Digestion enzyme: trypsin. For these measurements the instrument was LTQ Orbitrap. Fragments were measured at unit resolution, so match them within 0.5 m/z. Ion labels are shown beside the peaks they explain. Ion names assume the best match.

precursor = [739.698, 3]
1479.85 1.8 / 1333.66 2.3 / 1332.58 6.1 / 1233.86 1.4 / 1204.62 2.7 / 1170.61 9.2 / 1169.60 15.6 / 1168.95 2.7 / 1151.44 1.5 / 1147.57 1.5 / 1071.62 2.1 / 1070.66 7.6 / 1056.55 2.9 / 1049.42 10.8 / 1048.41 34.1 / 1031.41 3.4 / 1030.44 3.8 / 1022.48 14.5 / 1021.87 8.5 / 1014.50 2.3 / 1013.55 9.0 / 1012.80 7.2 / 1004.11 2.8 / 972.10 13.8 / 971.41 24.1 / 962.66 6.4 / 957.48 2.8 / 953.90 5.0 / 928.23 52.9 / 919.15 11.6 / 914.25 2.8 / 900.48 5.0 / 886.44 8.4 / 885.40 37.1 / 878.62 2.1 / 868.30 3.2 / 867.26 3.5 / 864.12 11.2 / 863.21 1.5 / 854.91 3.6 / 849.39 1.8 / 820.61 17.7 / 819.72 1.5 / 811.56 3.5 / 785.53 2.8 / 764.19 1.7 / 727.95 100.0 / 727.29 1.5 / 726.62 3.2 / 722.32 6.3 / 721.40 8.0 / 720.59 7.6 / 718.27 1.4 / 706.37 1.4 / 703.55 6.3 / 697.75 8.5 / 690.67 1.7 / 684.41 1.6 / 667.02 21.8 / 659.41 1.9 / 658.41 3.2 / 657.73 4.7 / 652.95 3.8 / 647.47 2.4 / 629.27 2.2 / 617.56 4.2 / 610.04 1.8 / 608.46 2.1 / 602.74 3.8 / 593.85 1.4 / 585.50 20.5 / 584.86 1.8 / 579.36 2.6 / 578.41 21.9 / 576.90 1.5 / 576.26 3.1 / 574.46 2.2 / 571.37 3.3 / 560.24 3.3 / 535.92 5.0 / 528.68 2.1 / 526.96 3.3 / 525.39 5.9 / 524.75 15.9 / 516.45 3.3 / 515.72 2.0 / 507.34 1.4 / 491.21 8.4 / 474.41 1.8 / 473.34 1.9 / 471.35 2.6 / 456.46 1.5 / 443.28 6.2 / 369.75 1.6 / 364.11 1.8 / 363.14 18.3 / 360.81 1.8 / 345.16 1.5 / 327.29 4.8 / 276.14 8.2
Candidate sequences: not identified
Measured neutral mass: 2216.072 Da